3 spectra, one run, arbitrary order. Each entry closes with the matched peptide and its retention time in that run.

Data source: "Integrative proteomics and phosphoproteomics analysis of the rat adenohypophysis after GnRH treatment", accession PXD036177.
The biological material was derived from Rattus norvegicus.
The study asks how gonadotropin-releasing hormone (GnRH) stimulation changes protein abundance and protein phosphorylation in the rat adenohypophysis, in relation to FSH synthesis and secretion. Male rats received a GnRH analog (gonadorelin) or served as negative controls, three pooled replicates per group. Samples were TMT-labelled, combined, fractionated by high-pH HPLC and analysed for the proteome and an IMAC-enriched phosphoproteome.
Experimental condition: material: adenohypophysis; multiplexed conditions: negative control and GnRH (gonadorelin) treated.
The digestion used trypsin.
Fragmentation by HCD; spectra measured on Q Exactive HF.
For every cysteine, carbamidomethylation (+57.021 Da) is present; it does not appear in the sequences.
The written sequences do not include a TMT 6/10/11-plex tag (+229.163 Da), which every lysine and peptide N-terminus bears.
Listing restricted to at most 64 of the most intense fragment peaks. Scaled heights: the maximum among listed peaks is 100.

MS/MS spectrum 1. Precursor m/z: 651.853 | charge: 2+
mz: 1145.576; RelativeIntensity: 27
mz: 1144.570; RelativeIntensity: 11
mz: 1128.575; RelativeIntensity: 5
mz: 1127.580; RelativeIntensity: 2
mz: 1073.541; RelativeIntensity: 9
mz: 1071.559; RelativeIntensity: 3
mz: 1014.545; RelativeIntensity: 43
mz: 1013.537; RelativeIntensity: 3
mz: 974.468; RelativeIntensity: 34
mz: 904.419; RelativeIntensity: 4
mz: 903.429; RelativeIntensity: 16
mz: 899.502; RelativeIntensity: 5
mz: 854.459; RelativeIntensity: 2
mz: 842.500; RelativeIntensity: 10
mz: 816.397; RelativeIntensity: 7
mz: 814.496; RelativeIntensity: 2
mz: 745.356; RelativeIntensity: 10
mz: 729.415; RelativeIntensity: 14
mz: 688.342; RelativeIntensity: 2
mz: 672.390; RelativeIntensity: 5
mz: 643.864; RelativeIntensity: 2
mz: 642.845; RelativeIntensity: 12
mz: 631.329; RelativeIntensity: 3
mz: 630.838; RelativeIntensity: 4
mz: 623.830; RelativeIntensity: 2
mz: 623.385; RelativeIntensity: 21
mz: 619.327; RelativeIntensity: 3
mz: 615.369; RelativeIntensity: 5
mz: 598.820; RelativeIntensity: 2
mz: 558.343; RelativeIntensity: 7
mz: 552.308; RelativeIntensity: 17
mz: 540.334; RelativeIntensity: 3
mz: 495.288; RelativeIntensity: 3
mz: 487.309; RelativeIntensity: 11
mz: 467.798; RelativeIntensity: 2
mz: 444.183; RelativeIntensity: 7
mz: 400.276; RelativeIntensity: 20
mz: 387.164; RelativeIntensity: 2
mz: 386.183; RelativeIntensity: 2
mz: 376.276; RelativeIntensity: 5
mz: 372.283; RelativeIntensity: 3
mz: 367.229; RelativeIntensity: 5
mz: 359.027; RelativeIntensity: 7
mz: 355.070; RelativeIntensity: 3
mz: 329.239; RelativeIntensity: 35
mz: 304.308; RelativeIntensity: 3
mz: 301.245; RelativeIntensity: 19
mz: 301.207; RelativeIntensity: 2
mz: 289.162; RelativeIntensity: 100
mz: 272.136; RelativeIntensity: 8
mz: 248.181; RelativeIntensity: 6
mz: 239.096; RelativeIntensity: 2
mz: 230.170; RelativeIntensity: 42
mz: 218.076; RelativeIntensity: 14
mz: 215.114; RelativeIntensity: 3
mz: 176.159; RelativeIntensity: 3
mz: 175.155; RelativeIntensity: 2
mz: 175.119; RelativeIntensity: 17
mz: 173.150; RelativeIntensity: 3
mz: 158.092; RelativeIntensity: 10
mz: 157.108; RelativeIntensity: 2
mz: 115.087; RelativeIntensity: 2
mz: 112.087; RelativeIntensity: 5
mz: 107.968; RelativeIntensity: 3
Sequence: VASAGGGIGDGGR (99%)
Peak labels:
mz: 1145.576; RelativeIntensity: 27; assignment: ?
mz: 1144.570; RelativeIntensity: 11; assignment: ?
mz: 1128.575; RelativeIntensity: 5; assignment: b12
mz: 1127.580; RelativeIntensity: 2; assignment: ?
mz: 1073.541; RelativeIntensity: 9; assignment: ?
mz: 1071.559; RelativeIntensity: 3; assignment: b11
mz: 1014.545; RelativeIntensity: 43; assignment: b10
mz: 1013.537; RelativeIntensity: 3; assignment: ?
mz: 974.468; RelativeIntensity: 34; assignment: y12
mz: 904.419; RelativeIntensity: 4; assignment: ?
mz: 903.429; RelativeIntensity: 16; assignment: y11
mz: 899.502; RelativeIntensity: 5; assignment: ?
mz: 854.459; RelativeIntensity: 2; assignment: ?
mz: 842.500; RelativeIntensity: 10; assignment: b8
mz: 816.397; RelativeIntensity: 7; assignment: y10
mz: 814.496; RelativeIntensity: 2; assignment: a8
mz: 745.356; RelativeIntensity: 10; assignment: y9
mz: 729.415; RelativeIntensity: 14; assignment: b7
mz: 688.342; RelativeIntensity: 2; assignment: y8
mz: 672.390; RelativeIntensity: 5; assignment: b6
mz: 643.864; RelativeIntensity: 2; assignment: ?
mz: 642.845; RelativeIntensity: 12; assignment: parent-H2O 2+
mz: 631.329; RelativeIntensity: 3; assignment: ?
mz: 630.838; RelativeIntensity: 4; assignment: ?
mz: 623.830; RelativeIntensity: 2; assignment: ?
mz: 623.385; RelativeIntensity: 21; assignment: ?
mz: 619.327; RelativeIntensity: 3; assignment: ?
mz: 615.369; RelativeIntensity: 5; assignment: b5
mz: 598.820; RelativeIntensity: 2; assignment: ?
mz: 558.343; RelativeIntensity: 7; assignment: b4
mz: 552.308; RelativeIntensity: 17; assignment: ?
mz: 540.334; RelativeIntensity: 3; assignment: b4-H2O
mz: 495.288; RelativeIntensity: 3; assignment: ?
mz: 487.309; RelativeIntensity: 11; assignment: b3
mz: 467.798; RelativeIntensity: 2; assignment: ?
mz: 444.183; RelativeIntensity: 7; assignment: y5-NH3
mz: 400.276; RelativeIntensity: 20; assignment: b2
mz: 387.164; RelativeIntensity: 2; assignment: y4-NH3
mz: 386.183; RelativeIntensity: 2; assignment: y4-H2O
mz: 376.276; RelativeIntensity: 5; assignment: ?
mz: 372.283; RelativeIntensity: 3; assignment: a2
mz: 367.229; RelativeIntensity: 5; assignment: ?
mz: 359.027; RelativeIntensity: 7; assignment: ?
mz: 355.070; RelativeIntensity: 3; assignment: ?
mz: 329.239; RelativeIntensity: 35; assignment: b1
mz: 304.308; RelativeIntensity: 3; assignment: ?
mz: 301.245; RelativeIntensity: 19; assignment: a1
mz: 301.207; RelativeIntensity: 2; assignment: ?
mz: 289.162; RelativeIntensity: 100; assignment: y3
mz: 272.136; RelativeIntensity: 8; assignment: y3-NH3
mz: 248.181; RelativeIntensity: 6; assignment: ?
mz: 239.096; RelativeIntensity: 2; assignment: ?
mz: 230.170; RelativeIntensity: 42; assignment: whole tag
mz: 218.076; RelativeIntensity: 14; assignment: ?
mz: 215.114; RelativeIntensity: 3; assignment: y2-NH3
mz: 176.159; RelativeIntensity: 3; assignment: ?
mz: 175.155; RelativeIntensity: 2; assignment: ?
mz: 175.119; RelativeIntensity: 17; assignment: y1
mz: 173.150; RelativeIntensity: 3; assignment: ?
mz: 158.092; RelativeIntensity: 10; assignment: y1-NH3
mz: 157.108; RelativeIntensity: 2; assignment: y1-H2O
mz: 115.087; RelativeIntensity: 2; assignment: ?
mz: 112.087; RelativeIntensity: 5; assignment: immonium R-NH3
mz: 107.968; RelativeIntensity: 3; assignment: ?
Retention time: 17.3 min

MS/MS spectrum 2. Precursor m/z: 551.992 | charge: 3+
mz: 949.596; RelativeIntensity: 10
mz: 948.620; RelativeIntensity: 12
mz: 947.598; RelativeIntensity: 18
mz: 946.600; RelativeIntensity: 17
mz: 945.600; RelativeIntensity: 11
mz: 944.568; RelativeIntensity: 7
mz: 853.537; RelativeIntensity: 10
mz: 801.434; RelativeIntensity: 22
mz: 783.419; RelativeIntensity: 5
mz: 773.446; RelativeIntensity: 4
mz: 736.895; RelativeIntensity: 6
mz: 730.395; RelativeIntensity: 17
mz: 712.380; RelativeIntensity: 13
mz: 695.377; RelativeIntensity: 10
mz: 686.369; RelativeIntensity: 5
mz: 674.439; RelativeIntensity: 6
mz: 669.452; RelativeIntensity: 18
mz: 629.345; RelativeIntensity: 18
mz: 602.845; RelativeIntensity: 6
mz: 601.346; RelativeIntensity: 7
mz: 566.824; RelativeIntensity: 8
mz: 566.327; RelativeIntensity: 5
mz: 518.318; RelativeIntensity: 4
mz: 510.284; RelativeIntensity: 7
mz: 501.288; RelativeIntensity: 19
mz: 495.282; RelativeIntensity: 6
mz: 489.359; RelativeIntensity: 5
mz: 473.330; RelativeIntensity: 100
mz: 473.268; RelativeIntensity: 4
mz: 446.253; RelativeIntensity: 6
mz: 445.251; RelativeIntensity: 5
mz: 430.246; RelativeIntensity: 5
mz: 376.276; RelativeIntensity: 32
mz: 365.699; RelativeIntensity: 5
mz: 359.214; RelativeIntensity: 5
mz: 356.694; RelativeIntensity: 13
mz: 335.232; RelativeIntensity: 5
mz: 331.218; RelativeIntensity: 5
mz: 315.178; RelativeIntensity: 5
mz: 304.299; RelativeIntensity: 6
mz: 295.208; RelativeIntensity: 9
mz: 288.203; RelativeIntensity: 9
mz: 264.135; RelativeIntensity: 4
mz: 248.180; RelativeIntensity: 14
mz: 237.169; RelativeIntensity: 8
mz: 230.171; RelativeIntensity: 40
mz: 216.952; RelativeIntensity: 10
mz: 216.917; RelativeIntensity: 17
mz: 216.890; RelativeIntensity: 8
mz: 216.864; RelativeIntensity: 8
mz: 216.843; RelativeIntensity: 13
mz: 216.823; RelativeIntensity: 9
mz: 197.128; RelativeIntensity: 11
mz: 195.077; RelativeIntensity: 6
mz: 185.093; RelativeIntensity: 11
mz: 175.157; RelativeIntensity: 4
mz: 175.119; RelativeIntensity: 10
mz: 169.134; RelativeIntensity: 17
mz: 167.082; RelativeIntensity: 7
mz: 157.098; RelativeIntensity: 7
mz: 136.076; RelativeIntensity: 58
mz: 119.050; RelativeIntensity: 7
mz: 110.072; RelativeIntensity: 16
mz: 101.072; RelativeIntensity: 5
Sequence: EAAQTAPSPVPK (99%)
Peak labels:
mz: 949.596; RelativeIntensity: 10; assignment: ?
mz: 948.620; RelativeIntensity: 12; assignment: ?
mz: 947.598; RelativeIntensity: 18; assignment: ?
mz: 946.600; RelativeIntensity: 17; assignment: ?
mz: 945.600; RelativeIntensity: 11; assignment: ?
mz: 944.568; RelativeIntensity: 7; assignment: ?
mz: 853.537; RelativeIntensity: 10; assignment: y6
mz: 801.434; RelativeIntensity: 22; assignment: b6
mz: 783.419; RelativeIntensity: 5; assignment: b6-H2O
mz: 773.446; RelativeIntensity: 4; assignment: ?
mz: 736.895; RelativeIntensity: 6; assignment: ?
mz: 730.395; RelativeIntensity: 17; assignment: b5
mz: 712.380; RelativeIntensity: 13; assignment: b5-H2O
mz: 695.377; RelativeIntensity: 10; assignment: ?
mz: 686.369; RelativeIntensity: 5; assignment: ?
mz: 674.439; RelativeIntensity: 6; assignment: ?
mz: 669.452; RelativeIntensity: 18; assignment: y4
mz: 629.345; RelativeIntensity: 18; assignment: b4
mz: 602.845; RelativeIntensity: 6; assignment: ?
mz: 601.346; RelativeIntensity: 7; assignment: ?
mz: 566.824; RelativeIntensity: 8; assignment: ?
mz: 566.327; RelativeIntensity: 5; assignment: ?
mz: 518.318; RelativeIntensity: 4; assignment: ?
mz: 510.284; RelativeIntensity: 7; assignment: ?
mz: 501.288; RelativeIntensity: 19; assignment: b3
mz: 495.282; RelativeIntensity: 6; assignment: ?
mz: 489.359; RelativeIntensity: 5; assignment: ?
mz: 473.330; RelativeIntensity: 100; assignment: y2
mz: 473.268; RelativeIntensity: 4; assignment: ?
mz: 446.253; RelativeIntensity: 6; assignment: ?
mz: 445.251; RelativeIntensity: 5; assignment: ?
mz: 430.246; RelativeIntensity: 5; assignment: b2
mz: 376.276; RelativeIntensity: 32; assignment: y1
mz: 365.699; RelativeIntensity: 5; assignment: ?
mz: 359.214; RelativeIntensity: 5; assignment: b1
mz: 356.694; RelativeIntensity: 13; assignment: ?
mz: 335.232; RelativeIntensity: 5; assignment: y4 2+
mz: 331.218; RelativeIntensity: 5; assignment: a1
mz: 315.178; RelativeIntensity: 5; assignment: ?
mz: 304.299; RelativeIntensity: 6; assignment: ?
mz: 295.208; RelativeIntensity: 9; assignment: ?
mz: 288.203; RelativeIntensity: 9; assignment: ?
mz: 264.135; RelativeIntensity: 4; assignment: ?
mz: 248.180; RelativeIntensity: 14; assignment: ?
mz: 237.169; RelativeIntensity: 8; assignment: y2 2+
mz: 230.171; RelativeIntensity: 40; assignment: whole tag
mz: 216.952; RelativeIntensity: 10; assignment: ?
mz: 216.917; RelativeIntensity: 17; assignment: ?
mz: 216.890; RelativeIntensity: 8; assignment: ?
mz: 216.864; RelativeIntensity: 8; assignment: ?
mz: 216.843; RelativeIntensity: 13; assignment: ?
mz: 216.823; RelativeIntensity: 9; assignment: ?
mz: 197.128; RelativeIntensity: 11; assignment: ?
mz: 195.077; RelativeIntensity: 6; assignment: ?
mz: 185.093; RelativeIntensity: 11; assignment: ?
mz: 175.157; RelativeIntensity: 4; assignment: ?
mz: 175.119; RelativeIntensity: 10; assignment: ?
mz: 169.134; RelativeIntensity: 17; assignment: ?
mz: 167.082; RelativeIntensity: 7; assignment: ?
mz: 157.098; RelativeIntensity: 7; assignment: ?
mz: 136.076; RelativeIntensity: 58; assignment: ?
mz: 119.050; RelativeIntensity: 7; assignment: ?
mz: 110.072; RelativeIntensity: 16; assignment: ?
mz: 101.072; RelativeIntensity: 5; assignment: immonium Q
Retention time: 25.2 min

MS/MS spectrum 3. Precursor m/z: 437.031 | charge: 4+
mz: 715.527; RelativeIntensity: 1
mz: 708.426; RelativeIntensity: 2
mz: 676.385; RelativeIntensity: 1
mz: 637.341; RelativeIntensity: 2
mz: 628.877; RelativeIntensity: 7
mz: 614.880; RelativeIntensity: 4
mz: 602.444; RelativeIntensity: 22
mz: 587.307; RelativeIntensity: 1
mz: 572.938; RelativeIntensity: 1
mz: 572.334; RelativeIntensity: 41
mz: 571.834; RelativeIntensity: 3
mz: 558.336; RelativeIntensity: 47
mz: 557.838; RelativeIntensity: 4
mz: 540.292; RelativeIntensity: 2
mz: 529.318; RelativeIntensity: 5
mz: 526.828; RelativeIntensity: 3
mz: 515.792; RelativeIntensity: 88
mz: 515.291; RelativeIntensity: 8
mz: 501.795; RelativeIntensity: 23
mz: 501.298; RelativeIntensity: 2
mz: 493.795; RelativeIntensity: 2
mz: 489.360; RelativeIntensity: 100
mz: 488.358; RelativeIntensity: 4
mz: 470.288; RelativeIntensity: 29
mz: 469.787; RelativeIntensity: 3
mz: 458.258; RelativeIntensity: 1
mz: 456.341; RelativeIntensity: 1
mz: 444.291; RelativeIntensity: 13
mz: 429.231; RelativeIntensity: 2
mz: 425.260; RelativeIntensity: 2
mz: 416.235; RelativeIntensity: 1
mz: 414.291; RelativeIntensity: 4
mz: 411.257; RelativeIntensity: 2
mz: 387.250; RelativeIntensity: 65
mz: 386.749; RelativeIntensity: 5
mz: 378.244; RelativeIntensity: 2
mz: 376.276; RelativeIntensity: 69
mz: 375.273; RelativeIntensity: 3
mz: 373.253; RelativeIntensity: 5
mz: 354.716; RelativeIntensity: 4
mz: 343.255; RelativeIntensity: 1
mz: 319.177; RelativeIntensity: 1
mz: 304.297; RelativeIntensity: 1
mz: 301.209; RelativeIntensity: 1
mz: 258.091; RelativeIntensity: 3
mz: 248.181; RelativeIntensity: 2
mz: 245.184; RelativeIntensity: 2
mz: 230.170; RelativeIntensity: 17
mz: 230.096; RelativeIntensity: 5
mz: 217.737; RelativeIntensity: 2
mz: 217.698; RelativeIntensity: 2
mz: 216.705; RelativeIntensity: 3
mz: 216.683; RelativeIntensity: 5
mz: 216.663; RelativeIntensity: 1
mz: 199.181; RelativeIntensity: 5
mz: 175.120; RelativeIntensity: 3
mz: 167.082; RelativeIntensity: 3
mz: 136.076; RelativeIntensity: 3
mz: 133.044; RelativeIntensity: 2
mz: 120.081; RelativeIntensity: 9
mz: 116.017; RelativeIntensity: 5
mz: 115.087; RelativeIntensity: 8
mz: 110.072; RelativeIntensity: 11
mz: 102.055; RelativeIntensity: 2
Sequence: EGKPCIIIK (99%)
Peak labels:
mz: 715.527; RelativeIntensity: 1; assignment: y4
mz: 708.426; RelativeIntensity: 2; assignment: ?
mz: 676.385; RelativeIntensity: 1; assignment: ?
mz: 637.341; RelativeIntensity: 2; assignment: ?
mz: 628.877; RelativeIntensity: 7; assignment: b7 2+
mz: 614.880; RelativeIntensity: 4; assignment: ?
mz: 602.444; RelativeIntensity: 22; assignment: y3
mz: 587.307; RelativeIntensity: 1; assignment: ?
mz: 572.938; RelativeIntensity: 1; assignment: ?
mz: 572.334; RelativeIntensity: 41; assignment: b6 2+
mz: 571.834; RelativeIntensity: 3; assignment: ?
mz: 558.336; RelativeIntensity: 47; assignment: ?
mz: 557.838; RelativeIntensity: 4; assignment: ?
mz: 540.292; RelativeIntensity: 2; assignment: ?
mz: 529.318; RelativeIntensity: 5; assignment: ?
mz: 526.828; RelativeIntensity: 3; assignment: ?
mz: 515.792; RelativeIntensity: 88; assignment: b5 2+
mz: 515.291; RelativeIntensity: 8; assignment: ?
mz: 501.795; RelativeIntensity: 23; assignment: ?
mz: 501.298; RelativeIntensity: 2; assignment: ?
mz: 493.795; RelativeIntensity: 2; assignment: ?
mz: 489.360; RelativeIntensity: 100; assignment: y2
mz: 488.358; RelativeIntensity: 4; assignment: ?
mz: 470.288; RelativeIntensity: 29; assignment: ?
mz: 469.787; RelativeIntensity: 3; assignment: ?
mz: 458.258; RelativeIntensity: 1; assignment: ?
mz: 456.341; RelativeIntensity: 1; assignment: ?
mz: 444.291; RelativeIntensity: 13; assignment: ?
mz: 429.231; RelativeIntensity: 2; assignment: ?
mz: 425.260; RelativeIntensity: 2; assignment: ?
mz: 416.235; RelativeIntensity: 1; assignment: b2
mz: 414.291; RelativeIntensity: 4; assignment: ?
mz: 411.257; RelativeIntensity: 2; assignment: ?
mz: 387.250; RelativeIntensity: 65; assignment: b3 2+
mz: 386.749; RelativeIntensity: 5; assignment: ?
mz: 378.244; RelativeIntensity: 2; assignment: b3-H2O 2+
mz: 376.276; RelativeIntensity: 69; assignment: y1
mz: 375.273; RelativeIntensity: 3; assignment: ?
mz: 373.253; RelativeIntensity: 5; assignment: ?
mz: 354.716; RelativeIntensity: 4; assignment: ?
mz: 343.255; RelativeIntensity: 1; assignment: ?
mz: 319.177; RelativeIntensity: 1; assignment: ?
mz: 304.297; RelativeIntensity: 1; assignment: ?
mz: 301.209; RelativeIntensity: 1; assignment: ?
mz: 258.091; RelativeIntensity: 3; assignment: int. PC
mz: 248.181; RelativeIntensity: 2; assignment: ?
mz: 245.184; RelativeIntensity: 2; assignment: y2 2+
mz: 230.170; RelativeIntensity: 17; assignment: whole tag
mz: 230.096; RelativeIntensity: 5; assignment: int. PC-CO
mz: 217.737; RelativeIntensity: 2; assignment: ?
mz: 217.698; RelativeIntensity: 2; assignment: ?
mz: 216.705; RelativeIntensity: 3; assignment: ?
mz: 216.683; RelativeIntensity: 5; assignment: ?
mz: 216.663; RelativeIntensity: 1; assignment: ?
mz: 199.181; RelativeIntensity: 5; assignment: ?
mz: 175.120; RelativeIntensity: 3; assignment: ?
mz: 167.082; RelativeIntensity: 3; assignment: ?
mz: 136.076; RelativeIntensity: 3; assignment: ?
mz: 133.044; RelativeIntensity: 2; assignment: immonium C(cam)
mz: 120.081; RelativeIntensity: 9; assignment: ?
mz: 116.017; RelativeIntensity: 5; assignment: ?
mz: 115.087; RelativeIntensity: 8; assignment: ?
mz: 110.072; RelativeIntensity: 11; assignment: ?
mz: 102.055; RelativeIntensity: 2; assignment: immonium E
Retention time: 35.9 min